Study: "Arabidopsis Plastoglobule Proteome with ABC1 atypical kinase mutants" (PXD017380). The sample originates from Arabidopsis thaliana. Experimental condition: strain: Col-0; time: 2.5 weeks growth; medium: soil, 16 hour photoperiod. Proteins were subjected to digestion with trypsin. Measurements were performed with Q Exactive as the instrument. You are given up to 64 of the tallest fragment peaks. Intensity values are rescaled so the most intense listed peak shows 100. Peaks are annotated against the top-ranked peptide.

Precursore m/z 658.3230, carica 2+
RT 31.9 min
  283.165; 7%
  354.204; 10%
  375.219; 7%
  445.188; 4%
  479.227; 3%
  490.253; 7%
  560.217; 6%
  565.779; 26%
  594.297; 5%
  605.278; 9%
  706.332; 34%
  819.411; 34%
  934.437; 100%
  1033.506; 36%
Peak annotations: 375.22 y3 +LDK, 490.25 y4 +D, 605.28 y5 +D, 706.33 y6 +T, 819.41 y7 +L, 934.44 y8 +D, 1033.51 y9 +V, 565.78 y10++ +P, 594.30 y11++ +G, 479.23 b6-H2O
Best hit: AGGPVDLTDDLDK (very strong, 99%)
Calculated monoisotopic mass: 1314.6303 Da | Precursor error: +0.9 ppm | Matched intensity: 91% | Backbone bonds with an ion: 9 of 12 | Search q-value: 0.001 | Precursor neutral mass: 1314.631 Da | Termini: one end was not made by the enzyme